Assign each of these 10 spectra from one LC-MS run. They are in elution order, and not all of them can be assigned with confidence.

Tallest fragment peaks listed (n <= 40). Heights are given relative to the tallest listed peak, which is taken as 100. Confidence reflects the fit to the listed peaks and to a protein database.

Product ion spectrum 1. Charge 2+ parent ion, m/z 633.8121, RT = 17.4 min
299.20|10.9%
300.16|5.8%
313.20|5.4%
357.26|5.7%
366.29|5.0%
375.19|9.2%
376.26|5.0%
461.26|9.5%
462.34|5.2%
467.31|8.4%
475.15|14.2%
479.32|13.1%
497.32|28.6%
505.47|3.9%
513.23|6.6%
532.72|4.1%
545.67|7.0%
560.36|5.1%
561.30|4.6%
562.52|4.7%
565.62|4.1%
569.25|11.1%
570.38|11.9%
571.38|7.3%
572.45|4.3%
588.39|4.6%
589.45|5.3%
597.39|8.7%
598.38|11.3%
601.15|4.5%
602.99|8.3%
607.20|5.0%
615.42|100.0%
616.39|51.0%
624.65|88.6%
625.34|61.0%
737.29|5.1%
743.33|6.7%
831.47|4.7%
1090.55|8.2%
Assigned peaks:
601.15,b5
831.47,b7
475.15,y7(2+) or b8-18(2+)
624.65,precursor-18(2+)
Peptide: TTDFK(+8)DDK(+8)DR(+10)
Match confidence: 0.40
Observed mass: 1265.610 Da

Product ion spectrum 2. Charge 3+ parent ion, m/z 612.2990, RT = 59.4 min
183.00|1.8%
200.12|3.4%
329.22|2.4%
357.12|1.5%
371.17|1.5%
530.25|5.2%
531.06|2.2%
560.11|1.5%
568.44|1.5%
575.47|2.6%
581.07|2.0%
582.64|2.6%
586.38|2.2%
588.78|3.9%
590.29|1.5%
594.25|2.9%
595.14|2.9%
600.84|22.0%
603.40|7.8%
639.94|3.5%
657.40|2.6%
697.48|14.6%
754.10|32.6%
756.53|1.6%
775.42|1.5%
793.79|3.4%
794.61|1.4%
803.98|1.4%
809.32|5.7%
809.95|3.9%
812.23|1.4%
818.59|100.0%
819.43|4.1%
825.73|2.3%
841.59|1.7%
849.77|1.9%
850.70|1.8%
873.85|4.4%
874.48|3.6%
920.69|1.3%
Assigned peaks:
586.38,y5
575.47,y10(2+)
639.94,y11(2+)
697.48,y12(2+)
754.10,y13(2+)
818.59,y14(2+)
588.78,y15(3+)
200.12,b2
329.22,b3
Peptide: AQELDELQAK(+8)DQMDGK(+8)
Match confidence: 0.90
Precursor error: +0.1 ppm
Source protein: Glutamyl-tRNA(Gln) amidotransferase subunit A (gatA, A6QIC8)
Observed mass: 1833.875 Da

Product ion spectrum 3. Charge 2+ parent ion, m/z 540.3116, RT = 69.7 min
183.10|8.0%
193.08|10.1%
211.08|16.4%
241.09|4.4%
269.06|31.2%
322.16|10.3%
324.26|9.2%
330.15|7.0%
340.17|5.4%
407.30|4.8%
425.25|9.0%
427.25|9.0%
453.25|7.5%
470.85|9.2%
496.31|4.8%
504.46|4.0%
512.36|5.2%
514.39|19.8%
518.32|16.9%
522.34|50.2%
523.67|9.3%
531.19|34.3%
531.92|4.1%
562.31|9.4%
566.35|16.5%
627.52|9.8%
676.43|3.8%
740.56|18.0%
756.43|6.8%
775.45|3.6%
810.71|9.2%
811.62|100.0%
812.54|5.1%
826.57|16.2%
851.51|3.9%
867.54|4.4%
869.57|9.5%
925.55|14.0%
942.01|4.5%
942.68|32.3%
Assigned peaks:
514.39,y4
627.52,y5
740.56,y6
811.62,y7
942.68,y8
269.06,b2
340.17,b3
453.25,b4
566.35,b5
826.57,b7
925.55,b8
496.31,y4-18
322.16,b3-18
241.09,a2
531.19,precursor-18(2+)
812.54,y7 13C
Peptide: HMALLPYVK(+8)
Match confidence: 0.99
Precursor error: -0.2 ppm
Source protein: Small ribosomal subunit protein bS18 (rpsR, A6QE49)
Observed mass: 1078.609 Da

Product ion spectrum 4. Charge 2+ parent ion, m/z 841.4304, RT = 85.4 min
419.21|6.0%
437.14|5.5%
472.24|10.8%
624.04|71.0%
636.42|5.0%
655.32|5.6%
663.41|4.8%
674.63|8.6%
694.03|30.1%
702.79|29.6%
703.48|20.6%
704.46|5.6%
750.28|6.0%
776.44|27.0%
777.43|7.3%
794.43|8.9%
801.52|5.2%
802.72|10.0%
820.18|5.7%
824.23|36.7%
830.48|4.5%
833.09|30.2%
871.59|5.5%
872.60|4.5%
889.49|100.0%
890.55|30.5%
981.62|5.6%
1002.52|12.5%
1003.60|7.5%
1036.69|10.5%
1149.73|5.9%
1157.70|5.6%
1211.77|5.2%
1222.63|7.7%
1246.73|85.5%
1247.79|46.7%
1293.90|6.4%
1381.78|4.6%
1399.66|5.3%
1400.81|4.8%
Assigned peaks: none made
Peptide: unknown
Observed mass: 1680.846 Da

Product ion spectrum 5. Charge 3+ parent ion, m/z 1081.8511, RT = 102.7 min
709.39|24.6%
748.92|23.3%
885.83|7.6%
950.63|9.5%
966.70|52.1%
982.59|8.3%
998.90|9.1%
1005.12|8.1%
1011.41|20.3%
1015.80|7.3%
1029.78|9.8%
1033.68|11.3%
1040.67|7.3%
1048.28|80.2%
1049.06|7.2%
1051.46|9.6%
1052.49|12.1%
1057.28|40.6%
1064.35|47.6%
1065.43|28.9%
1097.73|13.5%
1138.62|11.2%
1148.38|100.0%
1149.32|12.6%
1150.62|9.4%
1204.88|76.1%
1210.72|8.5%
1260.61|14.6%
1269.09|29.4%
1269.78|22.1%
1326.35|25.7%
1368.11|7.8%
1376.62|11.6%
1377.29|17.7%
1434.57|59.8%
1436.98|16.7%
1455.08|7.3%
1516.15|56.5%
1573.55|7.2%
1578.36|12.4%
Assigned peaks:
1150.62,y9
748.92,y12(2+)
966.70,y16(2+)
1048.28,y17(2+)
1097.73,y18(2+)
1148.38,y19(2+)
1204.88,y20(2+)
1269.09,y21(2+)
1326.35,y22(2+)
1376.62,y23(2+)
1434.57,y24(2+)
1516.15,y25(2+)
Peptide: VNYDTNEITVYGNTYPLK(+8)DTC(cam)FQTVNR(+10)
Match confidence: 0.90
Precursor error: +0.2 ppm
Source protein: Fructose-1,6-bisphosphatase class 3 (fbp, A6QK04)
Observed mass: 3242.531 Da

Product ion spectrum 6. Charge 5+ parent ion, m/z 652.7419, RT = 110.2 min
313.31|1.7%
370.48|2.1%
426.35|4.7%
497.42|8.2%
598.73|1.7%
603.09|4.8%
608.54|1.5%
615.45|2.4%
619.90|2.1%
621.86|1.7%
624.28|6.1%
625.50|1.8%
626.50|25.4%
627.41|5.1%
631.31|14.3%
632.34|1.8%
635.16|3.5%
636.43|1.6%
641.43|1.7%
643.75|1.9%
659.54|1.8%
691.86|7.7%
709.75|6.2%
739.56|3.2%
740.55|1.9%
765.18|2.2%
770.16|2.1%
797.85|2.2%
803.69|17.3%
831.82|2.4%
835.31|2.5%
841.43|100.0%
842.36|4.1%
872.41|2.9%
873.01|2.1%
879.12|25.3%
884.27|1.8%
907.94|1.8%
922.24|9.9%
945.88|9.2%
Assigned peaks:
426.35,y3
497.42,y4
626.50,y5
739.56,y6
370.48,y6(2+)
803.69,b20(3+)
841.43,b21(3+)
879.12,b22(3+)
922.24,b23(3+)
945.88,b24(3+)
627.41,y5 13C
740.55,y6 13C
Peptide: VC(cam)LDHMK(+8)PDK(+8)PFIK(+8)DLTDDDLIEAIQR(+10)
Match confidence: 0.90
Precursor error: +0.4 ppm
Source protein: UPF0637 protein NWMN_0972 (NWMN_0972, A6QFW2)
Observed mass: 3258.673 Da

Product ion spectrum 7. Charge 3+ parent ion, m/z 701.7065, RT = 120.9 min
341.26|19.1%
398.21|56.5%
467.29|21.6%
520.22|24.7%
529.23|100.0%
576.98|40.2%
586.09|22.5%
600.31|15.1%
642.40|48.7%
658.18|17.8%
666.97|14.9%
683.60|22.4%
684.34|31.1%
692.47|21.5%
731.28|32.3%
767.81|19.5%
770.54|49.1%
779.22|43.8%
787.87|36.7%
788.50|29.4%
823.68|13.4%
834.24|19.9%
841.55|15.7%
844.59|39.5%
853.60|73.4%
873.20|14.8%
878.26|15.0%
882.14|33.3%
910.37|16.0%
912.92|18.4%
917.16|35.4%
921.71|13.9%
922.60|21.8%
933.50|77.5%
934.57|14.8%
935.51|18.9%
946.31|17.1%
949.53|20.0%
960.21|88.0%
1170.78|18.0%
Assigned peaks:
341.26,y3
398.21,y4
529.23,y5
642.40,y6
770.54,y7
933.50,y8
467.29,y8(2+)
600.31,b6
841.55,b8
586.09,b11(2+)
731.28,b13(2+)
853.60,b15(2+)
882.14,b16(2+)
910.37,b17(2+)
960.21,b18(2+)
520.22,b10-18(2+)
576.98,b11-18(2+)
844.59,b15-18(2+)
787.87,y14(2+) or b14(2+)
934.57,y8 13C
Peptide: TAYK(+8)GALQDTIYQLMGGVR(+10)
Match confidence: 0.99
Precursor error: +1.3 ppm
Source protein: Inosine-5'-monophosphate dehydrogenase (guaB, P65169)
Observed mass: 2102.098 Da

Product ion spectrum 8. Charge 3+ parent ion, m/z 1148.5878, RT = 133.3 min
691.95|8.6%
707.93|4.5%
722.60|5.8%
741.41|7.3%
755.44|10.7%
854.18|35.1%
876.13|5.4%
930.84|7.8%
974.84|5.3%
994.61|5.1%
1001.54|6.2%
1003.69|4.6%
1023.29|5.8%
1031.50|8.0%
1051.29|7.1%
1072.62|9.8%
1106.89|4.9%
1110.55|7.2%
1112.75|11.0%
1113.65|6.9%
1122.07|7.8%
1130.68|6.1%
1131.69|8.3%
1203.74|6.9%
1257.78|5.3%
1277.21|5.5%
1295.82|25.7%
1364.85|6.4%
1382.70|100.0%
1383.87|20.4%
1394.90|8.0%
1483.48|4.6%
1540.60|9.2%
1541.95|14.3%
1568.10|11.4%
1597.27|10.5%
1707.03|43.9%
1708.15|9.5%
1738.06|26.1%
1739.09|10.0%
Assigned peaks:
1382.70,y11
691.95,y11(2+)
1707.03,y14
854.18,y14(2+)
974.84,y17(2+)
1112.75,y19(2+)
1277.21,y22(2+)
1540.60,y27(2+)
1072.62,y28(3+)
1110.55,y29(3+)
1568.10,b14
1738.06,b16
1597.27,b28(2+)
1364.85,y11-18
1003.69,b9-17
1131.69,b10-18
1708.15,y14 13C
1739.09,b16 13C
Peptide: DLK(+8)DLNLAEEAYLAGLPQVPNNYNIYDHPK(+8)
Match confidence: 0.90
Precursor error: +1.0 ppm
Source protein: Penicillin binding protein 2 (pbpB, A0A0H3KCS5)
Observed mass: 3442.742 Da

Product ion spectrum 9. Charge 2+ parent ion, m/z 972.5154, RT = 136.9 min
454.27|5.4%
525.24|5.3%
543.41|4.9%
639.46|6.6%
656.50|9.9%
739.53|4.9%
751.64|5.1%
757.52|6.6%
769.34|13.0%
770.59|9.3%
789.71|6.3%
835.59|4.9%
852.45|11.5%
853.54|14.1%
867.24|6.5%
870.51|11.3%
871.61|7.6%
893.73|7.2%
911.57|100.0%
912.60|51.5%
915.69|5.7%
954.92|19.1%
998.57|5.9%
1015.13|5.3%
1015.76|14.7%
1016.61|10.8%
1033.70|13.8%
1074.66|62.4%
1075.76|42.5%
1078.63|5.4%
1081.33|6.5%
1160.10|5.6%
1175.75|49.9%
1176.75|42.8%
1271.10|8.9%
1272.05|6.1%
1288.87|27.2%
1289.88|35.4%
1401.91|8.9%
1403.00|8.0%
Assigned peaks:
911.57,y8
1074.66,y9
1175.75,y10
1288.87,y11
1401.91,y12
543.41,b5
656.50,b6
769.34,b7
870.51,b8
1033.70,b9
893.73,y8-18
454.27,b4-18
525.24,b5-18
639.46,b6-17
751.64,b7-18
852.45,b8-18
853.54,b8-17
1015.76,b9-18
871.61,b8 13C
912.60,y8 13C
1075.76,y9 13C
1176.75,y10 13C
1403.00,y12 13C
Peptide: EINDALLTYPDGFNILK(+8)
Match confidence: 0.90
Precursor error: +1.6 ppm
Source protein: 2-oxoglutarate dehydrogenase E1 component (odhA, A6QGW6)
Observed mass: 1943.016 Da

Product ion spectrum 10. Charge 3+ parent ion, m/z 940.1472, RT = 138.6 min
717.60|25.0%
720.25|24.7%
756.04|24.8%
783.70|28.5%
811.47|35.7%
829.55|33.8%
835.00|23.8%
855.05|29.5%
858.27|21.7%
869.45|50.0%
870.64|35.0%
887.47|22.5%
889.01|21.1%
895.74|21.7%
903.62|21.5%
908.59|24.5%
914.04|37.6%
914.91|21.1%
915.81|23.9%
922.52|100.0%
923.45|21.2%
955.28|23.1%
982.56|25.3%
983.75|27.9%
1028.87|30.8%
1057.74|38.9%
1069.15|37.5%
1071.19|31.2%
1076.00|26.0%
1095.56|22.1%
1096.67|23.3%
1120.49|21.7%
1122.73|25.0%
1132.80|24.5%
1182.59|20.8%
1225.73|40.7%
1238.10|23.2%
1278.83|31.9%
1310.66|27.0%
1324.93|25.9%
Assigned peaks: none made
Peptide: unknown
Observed mass: 2817.420 Da

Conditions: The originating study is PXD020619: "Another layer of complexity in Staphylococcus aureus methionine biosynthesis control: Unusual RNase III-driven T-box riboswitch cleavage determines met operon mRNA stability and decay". Sample: Staphylococcus aureus subsp. aureus str. Newman. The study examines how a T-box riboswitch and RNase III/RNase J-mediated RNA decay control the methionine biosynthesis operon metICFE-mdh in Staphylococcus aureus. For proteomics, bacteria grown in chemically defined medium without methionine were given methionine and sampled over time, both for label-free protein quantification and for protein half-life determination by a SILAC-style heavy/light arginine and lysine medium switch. Proteins were digested with trypsin. How were the ions fragmented? By CID. Fragment m/z values are accurate only to about 0.5.